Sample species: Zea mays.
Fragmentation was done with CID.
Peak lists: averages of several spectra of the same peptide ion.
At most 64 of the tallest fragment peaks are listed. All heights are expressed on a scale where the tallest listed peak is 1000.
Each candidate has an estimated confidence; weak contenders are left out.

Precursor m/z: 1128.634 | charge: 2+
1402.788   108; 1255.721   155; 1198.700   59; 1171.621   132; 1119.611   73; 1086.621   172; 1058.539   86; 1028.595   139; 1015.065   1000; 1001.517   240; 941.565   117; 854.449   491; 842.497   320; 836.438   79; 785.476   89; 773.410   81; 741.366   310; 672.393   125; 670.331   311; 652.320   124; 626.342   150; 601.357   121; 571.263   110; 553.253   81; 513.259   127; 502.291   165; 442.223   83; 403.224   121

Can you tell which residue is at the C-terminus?
K, lysine.

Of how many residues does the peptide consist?
Number of residues: 24.

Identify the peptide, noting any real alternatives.
VEPGSTVAIFGLGSVGLAVVQGAK (near certain)

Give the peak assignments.
403.224 -> y4, 442.223 -> internal-PGSTV, 502.291 -> y5, 513.259 -> internal-PGSTVA, 553.253 -> b6-H2O, 571.263 -> b6, 601.357 -> y6, 652.320 -> b7-H2O, 670.331 -> b7, 672.393 -> y7, 741.366 -> b8, 785.476 -> y8, 836.438 -> b9-H2O, 842.497 -> y9, 854.449 -> b9, 941.565 -> y10, 1001.517 -> b10, 1028.595 -> y11, 1058.539 -> b11, 1119.611 -> p-H2O²⁺, 1171.621 -> b12, 1198.700 -> y13, 1255.721 -> y14, 1402.788 -> y15

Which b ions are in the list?
b6, b7, b8, b9, b10, b11 and b12.